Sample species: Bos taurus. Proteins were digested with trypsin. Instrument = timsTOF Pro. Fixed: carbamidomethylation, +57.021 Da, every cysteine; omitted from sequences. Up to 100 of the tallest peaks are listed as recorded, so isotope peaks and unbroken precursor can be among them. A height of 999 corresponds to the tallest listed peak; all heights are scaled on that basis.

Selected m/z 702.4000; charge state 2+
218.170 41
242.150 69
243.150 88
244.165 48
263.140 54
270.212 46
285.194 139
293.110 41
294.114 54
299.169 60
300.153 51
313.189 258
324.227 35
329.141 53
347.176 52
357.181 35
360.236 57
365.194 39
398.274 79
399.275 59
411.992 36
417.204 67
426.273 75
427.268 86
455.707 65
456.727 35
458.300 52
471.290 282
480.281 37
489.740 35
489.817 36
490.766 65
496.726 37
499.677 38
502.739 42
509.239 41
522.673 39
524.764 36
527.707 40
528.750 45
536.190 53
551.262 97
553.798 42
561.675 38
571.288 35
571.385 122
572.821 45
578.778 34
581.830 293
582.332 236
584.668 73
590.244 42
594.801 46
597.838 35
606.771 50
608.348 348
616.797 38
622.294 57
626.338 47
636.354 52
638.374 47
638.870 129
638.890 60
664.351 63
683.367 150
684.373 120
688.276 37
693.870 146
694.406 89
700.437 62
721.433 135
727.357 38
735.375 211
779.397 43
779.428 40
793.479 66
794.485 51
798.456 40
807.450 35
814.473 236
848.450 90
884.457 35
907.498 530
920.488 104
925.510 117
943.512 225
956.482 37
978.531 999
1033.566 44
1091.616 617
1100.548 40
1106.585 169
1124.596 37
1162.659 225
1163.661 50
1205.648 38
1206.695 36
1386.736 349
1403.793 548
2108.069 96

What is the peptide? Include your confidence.
GAIAIADAIHGGLPK
Estimated confidence: confident
Other candidates: none

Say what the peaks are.
978.53 [y10]; 1091.62 [y11]; 1403.79 [precursor]; 907.50 [y9]; 608.35 [y6]; 581.83 [y12^2]; 471.29 [y5]; 313.19 [b4]; 582.33 [y12^2+i]; 1162.66 [y12]; 683.37 [b8]; 285.19 [a4]; 721.43 [y7]; 684.37 [b8+i]; 398.27 [a5]; 426.27 [b5]; 242.15 [b3]; 300.15 [int IAD]; 1163.66 [y12+i]; 244.17 [y2]; 638.37 [y13^2]; 572.82 [y12-18^2]; 365.19 [int IHGG]

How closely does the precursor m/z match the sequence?
Using the theoretical m/z of 702.4039, one obtains an error of -5.6 ppm.

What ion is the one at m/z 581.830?
mz=581.830; ion=y12^2; description=the last 12 residues (AIADAIHGGLPK), charge 2+

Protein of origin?
Ran GTPase-activating protein 1 (RANGAP1, A0A3Q1NF03), residues 312 to 326.

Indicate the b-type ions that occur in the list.
b3, b4, b5 and b8.